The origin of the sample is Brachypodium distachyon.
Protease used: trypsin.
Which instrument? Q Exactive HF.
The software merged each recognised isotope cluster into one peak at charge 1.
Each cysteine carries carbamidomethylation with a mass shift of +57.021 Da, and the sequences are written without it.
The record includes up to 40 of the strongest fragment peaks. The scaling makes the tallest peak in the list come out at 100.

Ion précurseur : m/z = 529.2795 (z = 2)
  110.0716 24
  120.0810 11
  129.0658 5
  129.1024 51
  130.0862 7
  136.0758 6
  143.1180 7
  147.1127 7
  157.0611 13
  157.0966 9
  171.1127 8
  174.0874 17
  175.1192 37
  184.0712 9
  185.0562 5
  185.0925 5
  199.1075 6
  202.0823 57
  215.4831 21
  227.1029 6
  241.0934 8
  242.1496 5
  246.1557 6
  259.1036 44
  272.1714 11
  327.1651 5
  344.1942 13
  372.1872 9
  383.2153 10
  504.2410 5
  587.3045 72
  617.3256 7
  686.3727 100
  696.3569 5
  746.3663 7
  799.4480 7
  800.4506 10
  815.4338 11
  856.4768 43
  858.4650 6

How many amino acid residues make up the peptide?
The peptide is 10 residues long.

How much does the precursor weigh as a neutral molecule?
1056.544 Da, found by subtracting 1.00728 from the m/z and multiplying the difference by 2.

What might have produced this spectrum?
{"NSGIVGFHAR": "almost certain, 99%"}

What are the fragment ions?
imm H = 110.0716; imm F = 120.0810; int. VG-CO = 129.1024; int. GI-CO = 143.1180; int. VG = 157.0966; int. GI = 171.1127; a2 = 174.0874; y1 = 175.1192; b2-H2O = 184.0712; b2-NH3 = 185.0562; b2 = 202.0823; b3-H2O = 241.0934; y2 = 246.1557; b3 = 259.1036; a4 = 344.1942; b4 = 372.1872; y3 = 383.2153; y5 = 587.3045; y6 = 686.3727; y8 = 856.4768

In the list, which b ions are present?
b2, b3 and b4.

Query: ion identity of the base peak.
Assignment for m/z 686.3727: y6, i.e. the last 6 residues (VGFHAR), charge 1+.

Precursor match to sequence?
Computed m/z 529.2805, giving -1.9 ppm error.

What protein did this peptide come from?
Dirigent protein (LOC100826914, I1ITH7), residues 279 to 288.